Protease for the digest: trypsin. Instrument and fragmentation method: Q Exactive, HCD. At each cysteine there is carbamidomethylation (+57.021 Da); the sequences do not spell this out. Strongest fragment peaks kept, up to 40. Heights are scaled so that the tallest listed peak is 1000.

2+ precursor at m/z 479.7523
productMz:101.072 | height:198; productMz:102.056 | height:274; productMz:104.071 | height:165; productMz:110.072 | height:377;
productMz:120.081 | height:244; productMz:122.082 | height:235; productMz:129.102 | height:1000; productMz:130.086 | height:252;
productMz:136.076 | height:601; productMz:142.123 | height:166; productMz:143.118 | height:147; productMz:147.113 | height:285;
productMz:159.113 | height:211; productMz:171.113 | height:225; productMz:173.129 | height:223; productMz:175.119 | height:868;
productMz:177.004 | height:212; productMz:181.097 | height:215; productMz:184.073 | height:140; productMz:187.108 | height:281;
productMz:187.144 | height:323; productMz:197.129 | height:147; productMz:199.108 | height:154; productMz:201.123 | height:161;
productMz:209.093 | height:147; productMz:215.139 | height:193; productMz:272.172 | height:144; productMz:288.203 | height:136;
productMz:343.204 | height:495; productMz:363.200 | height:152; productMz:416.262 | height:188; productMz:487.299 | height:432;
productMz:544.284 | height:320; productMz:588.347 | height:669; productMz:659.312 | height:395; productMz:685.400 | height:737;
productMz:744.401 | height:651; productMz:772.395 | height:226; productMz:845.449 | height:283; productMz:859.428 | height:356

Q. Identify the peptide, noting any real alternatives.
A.
#1 VSLDNSPAR	very high

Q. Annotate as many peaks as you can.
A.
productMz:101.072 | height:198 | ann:?; productMz:102.056 | height:274 | ann:?; productMz:104.071 | height:165 | ann:?; productMz:110.072 | height:377 | ann:?;
productMz:120.081 | height:244 | ann:?; productMz:122.082 | height:235 | ann:?; productMz:129.102 | height:1000 | ann:?; productMz:130.086 | height:252 | ann:?;
productMz:136.076 | height:601 | ann:?; productMz:142.123 | height:166 | ann:?; productMz:143.118 | height:147 | ann:?; productMz:147.113 | height:285 | ann:?;
productMz:159.113 | height:211 | ann:a2; productMz:171.113 | height:225 | ann:?; productMz:173.129 | height:223 | ann:?; productMz:175.119 | height:868 | ann:y1;
productMz:177.004 | height:212 | ann:?; productMz:181.097 | height:215 | ann:?; productMz:184.073 | height:140 | ann:?; productMz:187.108 | height:281 | ann:b2;
productMz:187.144 | height:323 | ann:?; productMz:197.129 | height:147 | ann:?; productMz:199.108 | height:154 | ann:?; productMz:201.123 | height:161 | ann:?;
productMz:209.093 | height:147 | ann:?; productMz:215.139 | height:193 | ann:?; productMz:272.172 | height:144 | ann:?; productMz:288.203 | height:136 | ann:?;
productMz:343.204 | height:495 | ann:?; productMz:363.200 | height:152 | ann:?; productMz:416.262 | height:188 | ann:?; productMz:487.299 | height:432 | ann:?;
productMz:544.284 | height:320 | ann:y5; productMz:588.347 | height:669 | ann:?; productMz:659.312 | height:395 | ann:y6; productMz:685.400 | height:737 | ann:?;
productMz:744.401 | height:651 | ann:?; productMz:772.395 | height:226 | ann:y7; productMz:845.449 | height:283 | ann:?; productMz:859.428 | height:356 | ann:y8
Another precursor seems to contribute: GDTPTAQLR [z=2] - y2 288.203, y3 416.262, y4 487.299, y5 588.347, y6 685.400